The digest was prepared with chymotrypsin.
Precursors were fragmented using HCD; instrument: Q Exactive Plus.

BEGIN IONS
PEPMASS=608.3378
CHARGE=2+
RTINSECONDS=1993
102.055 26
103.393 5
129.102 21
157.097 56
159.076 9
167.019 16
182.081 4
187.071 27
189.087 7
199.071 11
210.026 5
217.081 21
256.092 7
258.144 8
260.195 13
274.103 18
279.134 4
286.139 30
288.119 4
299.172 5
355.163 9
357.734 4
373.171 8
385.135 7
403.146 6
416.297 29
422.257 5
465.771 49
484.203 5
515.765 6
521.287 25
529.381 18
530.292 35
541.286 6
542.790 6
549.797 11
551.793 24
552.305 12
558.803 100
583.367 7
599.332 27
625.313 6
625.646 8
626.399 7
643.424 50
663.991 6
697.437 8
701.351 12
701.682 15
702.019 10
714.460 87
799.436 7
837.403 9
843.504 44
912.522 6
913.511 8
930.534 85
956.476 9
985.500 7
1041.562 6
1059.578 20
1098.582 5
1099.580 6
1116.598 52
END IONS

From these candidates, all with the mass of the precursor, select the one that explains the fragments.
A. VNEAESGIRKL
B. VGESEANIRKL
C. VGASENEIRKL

The answer is B, VGESEANIRKL. Matching the b and y ions to the spectrum gives 7 for A, 19 for B and 10 for C.

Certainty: 99%
Fragment ions:
E immonium	102.06
a2	129.10
b2	157.10
int. GE-CO	159.08
int. GE	187.07
int. ES-CO	189.09
int. ES-H2O	199.07
int. ES	217.08
int. GES-H2O	256.09
a3	258.14
y2	260.20
int. GES	274.10
b3	286.14
int. SEA	288.12
int. ANI	299.17
b4-H2O	355.16
y6++	357.73
b4	373.17
int. GESE	403.15
y3	416.30
y7++	422.26
y8++	465.77
b5-H2O	484.20
y9-H2O++	521.29
y4	529.38
y9++	530.29
b10++	542.79
y10-H2O++	549.80
y10++	558.80
parent-H2O++	599.33
y5-NH3	626.40
y5	643.42
y6-NH3	697.44
y6	714.46
y7	843.50
y8-H2O	912.52
y8-NH3	913.51
y8	930.53
b9	956.48
y9-H2O	1041.56
y9	1059.58
y10-H2O	1098.58
y10-NH3	1099.58
y10	1116.60